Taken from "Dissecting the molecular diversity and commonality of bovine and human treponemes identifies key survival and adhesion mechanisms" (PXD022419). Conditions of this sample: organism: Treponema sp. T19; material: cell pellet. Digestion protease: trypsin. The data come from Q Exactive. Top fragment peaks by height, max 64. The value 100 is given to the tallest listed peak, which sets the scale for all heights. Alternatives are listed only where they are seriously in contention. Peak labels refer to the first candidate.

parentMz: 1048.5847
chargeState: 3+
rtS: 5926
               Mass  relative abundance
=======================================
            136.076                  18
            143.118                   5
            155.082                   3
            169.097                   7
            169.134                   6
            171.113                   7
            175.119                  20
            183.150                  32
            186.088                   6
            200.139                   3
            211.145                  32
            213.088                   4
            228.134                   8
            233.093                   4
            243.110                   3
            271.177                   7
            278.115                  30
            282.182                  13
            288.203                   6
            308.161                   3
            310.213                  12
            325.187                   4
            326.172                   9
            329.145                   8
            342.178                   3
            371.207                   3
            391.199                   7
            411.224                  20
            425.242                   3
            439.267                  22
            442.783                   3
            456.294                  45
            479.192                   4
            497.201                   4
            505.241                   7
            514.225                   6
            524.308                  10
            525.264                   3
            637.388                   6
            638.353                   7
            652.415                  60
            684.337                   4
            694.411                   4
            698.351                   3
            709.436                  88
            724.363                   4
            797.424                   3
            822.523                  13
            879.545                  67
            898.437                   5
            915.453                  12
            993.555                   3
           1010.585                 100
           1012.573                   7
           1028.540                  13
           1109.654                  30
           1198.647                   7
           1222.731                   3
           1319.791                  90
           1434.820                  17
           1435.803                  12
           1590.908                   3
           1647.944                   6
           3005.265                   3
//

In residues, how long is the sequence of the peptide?
31 amino acid residues.

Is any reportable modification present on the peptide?
No.

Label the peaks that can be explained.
{"175.119": "y1", "288.203": "y2", "456.294": "y4", "652.415": "y6", "709.436": "y7", "822.523": "y8", "879.545": "y9", "1010.585": "y10", "1109.654": "y11", "1222.731": "y12", "1319.791": "y13", "1434.820": "y14", "1590.908": "y16", "1647.944": "y17", "278.115": "b2", "391.199": "b3", "505.241": "b4", "915.453": "b8", "1028.540": "b9", "1198.647": "b11", "271.177": "y2-NH3", "439.267": "y4-NH3", "993.555": "y10-NH3", "698.351": "b6-NH3", "898.437": "b8-NH3", "143.118": "internal IG-CO", "155.082": "internal GP", "169.097": "internal PA", "171.113": "internal IG", "183.150": "internal PI-CO", "186.088": "internal GQ", "200.139": "internal NL-CO", "211.145": "internal PI", "213.088": "internal DP", "228.134": "internal NL", "243.110": "internal GQG", "282.182": "internal PIA", "310.213": "internal PLV", "325.187": "internal LNP", "326.172": "internal DPL", "329.145": "internal GGVD", "342.178": "internal NLN", "411.224": "internal PIAE", "425.242": "internal VDPL", "524.308": "internal PIAEI", "136.076": "imm Y"}

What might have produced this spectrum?
YNLNPIAEIIGIGQGGVDPLVMGLGPVPAIR (near certain, 99%)

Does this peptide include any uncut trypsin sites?
No missed cleavages.

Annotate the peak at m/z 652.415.
It is y6 at m/z 652.415: the last 6 residues (PVPAIR), charge 1+.

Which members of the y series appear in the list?
y1, y2, y4, y6, y7, y8, y9, y10, y11, y12, y13, y14, y16 and y17.